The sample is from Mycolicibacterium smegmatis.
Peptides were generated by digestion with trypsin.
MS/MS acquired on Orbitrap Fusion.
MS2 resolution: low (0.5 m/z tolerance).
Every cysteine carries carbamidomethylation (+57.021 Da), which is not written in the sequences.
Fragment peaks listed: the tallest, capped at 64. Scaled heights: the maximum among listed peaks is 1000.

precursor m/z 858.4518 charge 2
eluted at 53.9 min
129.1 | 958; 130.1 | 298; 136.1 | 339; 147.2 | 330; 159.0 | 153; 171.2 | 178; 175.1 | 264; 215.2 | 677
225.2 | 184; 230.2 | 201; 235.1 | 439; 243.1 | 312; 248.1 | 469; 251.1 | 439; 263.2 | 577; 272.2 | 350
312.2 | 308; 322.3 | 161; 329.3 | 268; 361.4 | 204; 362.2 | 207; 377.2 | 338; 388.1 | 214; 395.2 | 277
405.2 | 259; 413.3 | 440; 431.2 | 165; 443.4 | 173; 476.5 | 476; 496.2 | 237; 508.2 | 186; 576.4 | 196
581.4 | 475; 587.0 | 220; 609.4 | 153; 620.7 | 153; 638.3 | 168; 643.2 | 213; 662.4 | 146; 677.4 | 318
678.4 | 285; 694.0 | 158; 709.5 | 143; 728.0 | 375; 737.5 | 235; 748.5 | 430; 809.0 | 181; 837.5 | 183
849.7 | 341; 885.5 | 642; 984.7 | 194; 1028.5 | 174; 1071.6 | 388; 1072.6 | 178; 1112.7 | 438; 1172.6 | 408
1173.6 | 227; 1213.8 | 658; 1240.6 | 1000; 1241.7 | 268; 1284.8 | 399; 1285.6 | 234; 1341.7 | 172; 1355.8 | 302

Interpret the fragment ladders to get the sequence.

Given a precursor m/z of 858.4518 and a charge of 2+, the neutral mass equals 1714.889 Da.

y ladder from the C-terminus, baseline water + proton = 19.018:
y1 147.2: +128.2 = K/Q
y2 248.1: +100.9 = T
y3 361.4: +113.3 = L/I
y5 576.4: +215.0 = a gap that may be K/Q + S, or N + T (this step gives no order)
y6 677.4: +101.0 = T
y7 748.5: +71.1 = A
y8 885.5: +137.0 = H
y9 1071.6: +186.1 = W
y10 1172.6: +101.0 = T
The last y ion falls 543.3 short of MH+, which corresponds to a gap, left open

b series read N-terminus first; origin at a proton (1.007):
b2 243.1: +242.1 = a gap that may be E + L/I, or K/Q + N (this step gives no order)
b4 431.2: +188.1 = a gap that may be G + M, or S + T (this step gives no order)
b? 1241.7: +810.5 = a gap, left open
b? 1355.8: +114.1 = N
From the end of the b ladder to the whole peptide (MH+, less water): 342.1 = a gap that may be R + W (this step gives no order)

Given the precursor mass, the b ion at 431.2 and the y ion at 1172.6 break bonds that are 113.1 apart: L/I
Given the precursor mass, the b ion at 1241.7 and the y ion at 576.4 break bonds that are 101.2 apart: T

Partial sequence: (242.1 Da)(188.1 Da)LTWHATTNLT(K/Q). L = Leu or Ile.

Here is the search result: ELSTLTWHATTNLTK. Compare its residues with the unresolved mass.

- EL: calculated 242.127, observed 242.1
- ST: calculated 188.080, observed 188.1
Peptide mass: 1714.889 Da (calculated).

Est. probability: 99%
Explained peaks: 129.1 (y1-H2O), 215.2 (a2), 885.5 (y8), 248.1 (y2), 413.3 (b4-H2O), 748.5 (y7), 1172.6 (y10), 1071.6 (y9), 849.7 (precursor-H2O++), 147.2 (y1), 677.4 (y6), 243.1 (b2), 312.2 (b3-H2O), 1355.8 (b12), 1241.7 (b11), 737.5 (y13++), 1173.6 (y10 13C), 587.0 (y10++), 361.4 (y3), 230.2 (y2-H2O), 576.4 (y5), 225.2 (b2-H2O), 1072.6 (y9 13C), 443.4 (y8++), 431.2 (b4), 694.0 (y12++), 159.0 (W immonium)